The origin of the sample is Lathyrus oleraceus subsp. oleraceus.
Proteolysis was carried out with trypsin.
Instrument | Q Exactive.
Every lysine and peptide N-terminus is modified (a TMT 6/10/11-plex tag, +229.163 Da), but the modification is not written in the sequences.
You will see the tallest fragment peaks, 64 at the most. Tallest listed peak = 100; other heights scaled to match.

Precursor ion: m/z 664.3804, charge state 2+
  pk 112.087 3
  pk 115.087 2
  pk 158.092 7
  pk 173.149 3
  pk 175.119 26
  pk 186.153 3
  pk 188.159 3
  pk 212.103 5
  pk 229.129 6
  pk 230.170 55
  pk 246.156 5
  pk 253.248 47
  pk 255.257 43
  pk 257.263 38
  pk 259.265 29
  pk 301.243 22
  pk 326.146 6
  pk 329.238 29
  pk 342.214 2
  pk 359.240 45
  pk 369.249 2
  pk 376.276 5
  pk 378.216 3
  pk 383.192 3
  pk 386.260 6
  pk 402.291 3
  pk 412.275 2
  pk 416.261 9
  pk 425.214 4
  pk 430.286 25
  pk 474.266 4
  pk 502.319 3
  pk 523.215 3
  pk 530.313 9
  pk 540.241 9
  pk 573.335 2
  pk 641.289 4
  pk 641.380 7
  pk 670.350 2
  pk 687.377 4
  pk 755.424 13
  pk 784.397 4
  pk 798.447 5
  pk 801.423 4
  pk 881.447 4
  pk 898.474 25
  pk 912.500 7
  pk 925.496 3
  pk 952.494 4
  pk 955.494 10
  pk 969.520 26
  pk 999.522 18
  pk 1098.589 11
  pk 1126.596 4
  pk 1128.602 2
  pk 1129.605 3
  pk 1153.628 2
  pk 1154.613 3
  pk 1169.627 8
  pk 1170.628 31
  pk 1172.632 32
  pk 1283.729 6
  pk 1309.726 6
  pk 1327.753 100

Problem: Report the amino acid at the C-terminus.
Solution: Arginine, i.e. R.

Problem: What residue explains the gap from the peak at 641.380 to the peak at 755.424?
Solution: Observed difference: 114.044. Matching residue: asparagine (N). Residue mass: 114.043.

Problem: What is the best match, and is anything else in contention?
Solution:
1. VTPNNVDIAR, 0.99

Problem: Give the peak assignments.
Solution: 112.087 (immonium R-NH3), 158.092 (y1-NH3), 175.119 (y1), 229.129 (y2-NH3), 230.170 (intact tag), 246.156 (y2), 301.243 (a1), 326.146 (internal PNN), 329.238 (b1), 342.214 (y3-NH3), 359.240 (y3), 402.291 (a2), 412.275 (b2-H2O), 425.214 (internal PNNV), 430.286 (b2), 474.266 (y4), 540.241 (internal PNNVD), 573.335 (y5), 641.380 (b4), 670.350 (y6-NH3), 687.377 (y6), 755.424 (b5), 784.397 (y7-NH3), 801.423 (y7), 881.447 (y8-NH3), 898.474 (y8), 952.494 (b7-NH3), 969.520 (b7), 999.522 (y9), 1327.753 (precursor)

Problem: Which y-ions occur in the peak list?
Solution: y1, y2, y3, y4, y5, y6, y7, y8 and y9.